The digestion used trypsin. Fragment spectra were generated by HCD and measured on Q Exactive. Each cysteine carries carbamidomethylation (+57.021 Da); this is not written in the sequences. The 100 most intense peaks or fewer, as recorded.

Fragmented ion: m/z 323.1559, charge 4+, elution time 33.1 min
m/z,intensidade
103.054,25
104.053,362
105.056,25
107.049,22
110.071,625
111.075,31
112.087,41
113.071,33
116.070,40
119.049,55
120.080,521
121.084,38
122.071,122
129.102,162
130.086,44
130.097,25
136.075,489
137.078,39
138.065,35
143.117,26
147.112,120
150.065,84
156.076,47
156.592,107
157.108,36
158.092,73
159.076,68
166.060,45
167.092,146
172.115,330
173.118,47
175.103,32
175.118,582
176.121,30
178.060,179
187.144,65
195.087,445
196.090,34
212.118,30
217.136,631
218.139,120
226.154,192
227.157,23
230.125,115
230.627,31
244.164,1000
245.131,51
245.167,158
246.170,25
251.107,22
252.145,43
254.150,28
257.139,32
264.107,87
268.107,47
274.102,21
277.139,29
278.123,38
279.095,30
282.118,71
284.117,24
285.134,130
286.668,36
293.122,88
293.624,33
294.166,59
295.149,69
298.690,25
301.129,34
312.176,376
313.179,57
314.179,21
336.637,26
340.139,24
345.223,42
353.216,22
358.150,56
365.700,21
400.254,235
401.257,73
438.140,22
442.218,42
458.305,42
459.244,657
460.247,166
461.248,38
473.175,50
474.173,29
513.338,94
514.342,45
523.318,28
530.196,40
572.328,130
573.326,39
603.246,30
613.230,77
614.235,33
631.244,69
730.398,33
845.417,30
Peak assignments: H immonium = 110.071; H immonium iso1 = 111.075; R-NH3 immonium = 112.087; F immonium = 120.080; F immonium iso1 = 121.084; Y immonium = 136.075; Y immonium iso1 = 137.078; y2 2+ = 156.592; y1-H2O = 157.108; y1-NH3 = 158.092; y1 = 175.118; y1 iso1 = 176.121; y3 2+ = 230.125; y3 2+ iso1 = 230.627; b3-H2O = 264.107; int DGT = 274.102; b3 = 282.118; y4 2+ = 286.668; y2-H2O = 294.166; y2-NH3 = 295.149; y2 = 312.176; y2 iso1 = 313.179; y2 iso2 = 314.179; int GHY = 358.150; y6 2+ = 365.700; y3-NH3 = 442.218; y3 = 459.244; y3 iso1 = 460.247; y3 iso2 = 461.248; int GHYD = 473.175; y4 = 572.328; y4 iso1 = 573.326; y6 = 730.398; y7 = 845.417
Rank 1: SGHYDGTIFHR
Confidence in the match: secure
Mods: none; Molecular formula: C57H80N18O17; Precursor error: -0.3 ppm; Bond coverage: 7 of 10; Observed mass: 1288.594 Da; Stretches of unproven order: S1-H3, G6-T7